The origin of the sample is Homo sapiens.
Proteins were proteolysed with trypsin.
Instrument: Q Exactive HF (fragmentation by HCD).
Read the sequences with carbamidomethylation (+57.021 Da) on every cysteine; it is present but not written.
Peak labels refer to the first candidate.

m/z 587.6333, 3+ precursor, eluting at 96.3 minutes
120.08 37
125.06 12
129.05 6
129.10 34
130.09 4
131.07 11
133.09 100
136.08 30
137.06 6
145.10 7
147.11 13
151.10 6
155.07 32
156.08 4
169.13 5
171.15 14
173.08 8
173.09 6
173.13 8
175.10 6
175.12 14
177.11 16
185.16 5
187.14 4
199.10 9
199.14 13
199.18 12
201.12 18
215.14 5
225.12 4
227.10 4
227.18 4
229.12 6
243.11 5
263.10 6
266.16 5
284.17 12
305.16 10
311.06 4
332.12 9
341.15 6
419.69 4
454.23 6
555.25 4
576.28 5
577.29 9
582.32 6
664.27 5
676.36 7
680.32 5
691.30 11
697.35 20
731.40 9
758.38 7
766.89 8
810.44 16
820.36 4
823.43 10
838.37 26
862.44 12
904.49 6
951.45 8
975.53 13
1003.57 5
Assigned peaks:
120.08	imm(F)
129.10	y1-H2O
130.09	y1-NH3
136.08	imm(Y)
147.11	y1
201.12	a2
229.12	b2
266.16	y2-H2O
284.17	y2
341.15	internal PEN
419.69	y6(2+)
454.23	internal PENL
576.28	y4
680.32	b6-NH3
691.30	y5
697.35	b6
766.89	y12(2+)
810.44	b7
820.36	y6-H2O
823.43	y13(2+)
838.37	y6
951.45	y7
Peptide: DLKPENLLFDEYHK 99%
Molecular formula: C81H121N19O25
Theoretical neutral mass: 1759.8781 Da
Precursor error: -0.0 ppm
Share of listed intensity explained: 40%
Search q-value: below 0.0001
From protein: Maternal embryonic leucine zipper kinase (MELK, Q14680)
Order taken from the database: K3-N6, E11-Y12